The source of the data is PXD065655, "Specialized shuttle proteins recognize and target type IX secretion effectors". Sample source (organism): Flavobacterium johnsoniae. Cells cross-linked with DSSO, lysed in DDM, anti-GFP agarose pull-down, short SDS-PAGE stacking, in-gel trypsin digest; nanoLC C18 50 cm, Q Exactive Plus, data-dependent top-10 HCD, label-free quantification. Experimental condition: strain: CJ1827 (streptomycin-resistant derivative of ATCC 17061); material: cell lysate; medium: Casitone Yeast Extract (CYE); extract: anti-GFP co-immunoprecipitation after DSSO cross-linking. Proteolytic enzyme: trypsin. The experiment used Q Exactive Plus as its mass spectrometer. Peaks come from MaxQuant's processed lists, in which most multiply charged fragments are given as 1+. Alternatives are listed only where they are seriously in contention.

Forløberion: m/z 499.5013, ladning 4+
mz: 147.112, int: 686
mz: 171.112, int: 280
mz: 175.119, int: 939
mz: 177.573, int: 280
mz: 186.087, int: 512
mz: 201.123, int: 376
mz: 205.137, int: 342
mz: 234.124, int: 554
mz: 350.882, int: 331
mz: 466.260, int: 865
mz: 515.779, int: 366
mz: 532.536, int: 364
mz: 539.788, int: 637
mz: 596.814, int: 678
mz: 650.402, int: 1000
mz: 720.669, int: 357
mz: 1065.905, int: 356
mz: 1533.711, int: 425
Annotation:
  175.119 y1
  650.402 y5
  466.260 y8²⁺
  539.788 y9²⁺
  596.814 y10²⁺
  186.087 b2
  201.123 internal SL
Top hit: ANFNENINFSGHFSLKR - 90%
Mods: none | Elemental formula: C89H131N27O26 | Taxon: Flavobacterium johnsoniae | Precursor neutral mass: 1993.976 Da | Order not fixed by the main ion series: A1-N2, F3-I7, S10-H12, F13-K16